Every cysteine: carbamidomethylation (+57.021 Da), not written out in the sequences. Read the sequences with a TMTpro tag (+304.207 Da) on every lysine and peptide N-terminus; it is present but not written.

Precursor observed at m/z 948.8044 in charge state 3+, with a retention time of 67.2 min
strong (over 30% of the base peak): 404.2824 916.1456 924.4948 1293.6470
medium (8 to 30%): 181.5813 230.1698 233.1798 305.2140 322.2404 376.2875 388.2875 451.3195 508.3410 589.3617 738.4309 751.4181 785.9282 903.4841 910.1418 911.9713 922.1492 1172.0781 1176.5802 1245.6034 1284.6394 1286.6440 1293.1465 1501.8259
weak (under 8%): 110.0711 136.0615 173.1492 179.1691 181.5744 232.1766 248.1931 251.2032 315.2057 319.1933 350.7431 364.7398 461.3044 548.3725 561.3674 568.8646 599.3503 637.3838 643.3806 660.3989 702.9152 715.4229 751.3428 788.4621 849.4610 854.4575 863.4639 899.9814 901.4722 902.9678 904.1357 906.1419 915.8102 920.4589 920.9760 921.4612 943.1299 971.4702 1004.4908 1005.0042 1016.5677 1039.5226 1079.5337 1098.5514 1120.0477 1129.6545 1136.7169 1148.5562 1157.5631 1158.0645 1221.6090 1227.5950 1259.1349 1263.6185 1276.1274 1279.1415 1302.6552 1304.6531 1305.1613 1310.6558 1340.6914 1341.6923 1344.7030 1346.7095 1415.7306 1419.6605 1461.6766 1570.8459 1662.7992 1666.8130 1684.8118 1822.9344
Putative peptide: VGQAQDILRTDS(+79.97)HDGETEGK (99%)
PTMs: phosphorylation on S12; Molecular formula: C103[13C]14H193N30[15N]4O45P; Calculated mass: 2843.3948 Da; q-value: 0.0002; Protein's organism: Mus musculus
Peaks accounted for: 110.0711 = H immonium | 305.2140 = whole tag | 319.1933 = y3^2 | 376.2875 = a1 | 404.2824 = b1 | 451.3195 = y1 | 461.3044 = b2 | 508.3410 = y2 | 561.3674 = a3 | 589.3617 = b3 | 637.3838 = y3 | 643.3806 = b9^2 | 660.3989 = b4 | 738.4309 = y4 | 751.4181 = b11^2 | 785.9282 = b12-H3PO4^2 | 788.4621 = b5 | 849.4610 = y5-H2O | 854.4575 = b13-H3PO4^2 | 903.4841 = b6 | 911.9713 = b14-H3PO4^2 | 916.1456 = precursor-H3PO4^3 | 924.4948 = y6 | 943.1299 = precursor-NH3^3 | 971.4702 = y14^2 | 1005.0042 = b16-H3PO4^2 | 1016.5677 = b7 | 1039.5226 = y7 | 1079.5337 = y17-H3PO4^2 | 1120.0477 = b18-H3PO4^2 | 1129.6545 = b8 | 1148.5562 = b19-H3PO4^2 | 1172.0781 = y19-H3PO4^2 | 1176.5802 = y8 | 1245.6034 = y9-H3PO4 | 1461.6766 = y11-H3PO4 | 1501.8259 = b11 | 1570.8459 = b12-H3PO4 | 1822.9344 = b14-H3PO4

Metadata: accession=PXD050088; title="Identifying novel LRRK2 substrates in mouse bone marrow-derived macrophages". In terms of species, the sample is from Mus musculus. Recorded for this sample: material: bone marrow-derived macrophages. Digested with trypsin. Fragment spectra were generated by HCD and measured on Orbitrap Eclipse.